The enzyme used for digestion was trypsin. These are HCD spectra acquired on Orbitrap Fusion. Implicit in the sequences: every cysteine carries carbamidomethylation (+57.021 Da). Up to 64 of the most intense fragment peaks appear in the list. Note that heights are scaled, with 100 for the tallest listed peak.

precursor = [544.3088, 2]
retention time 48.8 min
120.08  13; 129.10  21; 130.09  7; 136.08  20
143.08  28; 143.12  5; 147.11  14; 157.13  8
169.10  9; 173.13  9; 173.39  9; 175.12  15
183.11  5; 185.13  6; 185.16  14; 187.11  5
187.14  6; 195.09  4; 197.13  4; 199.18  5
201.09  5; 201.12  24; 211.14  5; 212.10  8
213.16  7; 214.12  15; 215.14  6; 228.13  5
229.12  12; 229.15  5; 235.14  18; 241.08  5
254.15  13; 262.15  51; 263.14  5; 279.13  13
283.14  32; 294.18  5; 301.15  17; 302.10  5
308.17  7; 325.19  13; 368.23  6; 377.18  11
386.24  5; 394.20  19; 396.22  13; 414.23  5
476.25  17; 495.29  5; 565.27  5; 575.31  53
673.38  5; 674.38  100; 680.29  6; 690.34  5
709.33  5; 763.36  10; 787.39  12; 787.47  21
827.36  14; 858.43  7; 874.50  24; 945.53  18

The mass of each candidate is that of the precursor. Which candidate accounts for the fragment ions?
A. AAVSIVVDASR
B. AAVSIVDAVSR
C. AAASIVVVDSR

C fits best.

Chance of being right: 99%
Peak identities: 143.08 b2; 173.13 internal SI-28; 175.12 y1; 183.11 internal SI-18; 185.16 internal IV-28; 201.12 internal SI; 213.16 internal IV; 214.12 b3; 262.15 y2; 283.14 b4-18; 301.15 b4; 377.18 y3; 386.24 a5; 396.22 b5-18; 414.23 b5; 476.25 y4; 495.29 b6-18; 575.31 y5; 674.38 y6; 787.47 y7; 874.50 y8; 945.53 y9